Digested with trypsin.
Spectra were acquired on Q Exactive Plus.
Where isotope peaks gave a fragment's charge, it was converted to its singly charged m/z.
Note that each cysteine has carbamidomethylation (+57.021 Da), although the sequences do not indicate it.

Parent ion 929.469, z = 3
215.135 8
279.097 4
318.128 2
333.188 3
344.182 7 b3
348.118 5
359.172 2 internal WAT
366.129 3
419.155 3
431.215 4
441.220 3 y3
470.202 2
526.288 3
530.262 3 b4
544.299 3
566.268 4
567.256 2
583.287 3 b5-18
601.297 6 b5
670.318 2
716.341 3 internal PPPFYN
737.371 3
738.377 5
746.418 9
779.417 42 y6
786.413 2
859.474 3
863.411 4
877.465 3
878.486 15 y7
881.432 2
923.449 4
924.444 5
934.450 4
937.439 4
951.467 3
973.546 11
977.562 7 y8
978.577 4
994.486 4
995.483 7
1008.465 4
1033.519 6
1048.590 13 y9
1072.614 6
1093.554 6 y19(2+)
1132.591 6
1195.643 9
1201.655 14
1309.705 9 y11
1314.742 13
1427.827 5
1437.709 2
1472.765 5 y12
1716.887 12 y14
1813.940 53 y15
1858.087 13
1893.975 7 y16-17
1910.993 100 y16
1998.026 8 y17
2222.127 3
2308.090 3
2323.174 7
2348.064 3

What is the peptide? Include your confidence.
TLEWATSSPPPFYNFAVVPQIHER (99%)